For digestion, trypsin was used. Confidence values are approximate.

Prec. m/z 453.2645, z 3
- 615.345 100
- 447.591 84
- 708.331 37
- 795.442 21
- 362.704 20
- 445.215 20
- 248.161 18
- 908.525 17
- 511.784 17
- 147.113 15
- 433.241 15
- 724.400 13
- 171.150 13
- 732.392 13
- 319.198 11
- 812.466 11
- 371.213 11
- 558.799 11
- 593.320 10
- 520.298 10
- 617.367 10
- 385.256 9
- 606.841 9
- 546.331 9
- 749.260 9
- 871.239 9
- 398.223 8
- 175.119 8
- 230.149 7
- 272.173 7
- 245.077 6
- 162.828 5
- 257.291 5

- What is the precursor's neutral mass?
  M = (m/z − 1.00728) × 3 = 1356.772 Da.

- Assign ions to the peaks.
  147.11 [y1], 230.15 [y2-H2O], 245.08 [int ED], 248.16 [y2], 319.20 [y3], 362.70 [b6-NH3++], 371.21 [b6++], 398.22 [b7-NH3++], 433.24 [y4], 447.59 [p-NH3+++], 511.78 [b9-NH3++], 520.30 [b9++], 546.33 [y5], 558.80 [y10++], 606.84 [y11-NH3++], 615.35 [y11++], 617.37 [y6], 724.40 [b6-NH3], 732.39 [y7], 795.44 [b7-NH3], 812.47 [b7], 908.53 [b8-NH3]

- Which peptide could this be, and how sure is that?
  KLRVEDALNATK (confident)

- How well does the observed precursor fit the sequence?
  Taking 453.2648 as the calculated m/z, the error equals -0.6 ppm.

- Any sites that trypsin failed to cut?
  Yes, 2; the enzyme did not cut after K1 and R3.

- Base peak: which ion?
  The peak at m/z 615.345 is the ion y11++, which here means the last 11 residues (LRVEDALNATK), charge 2+.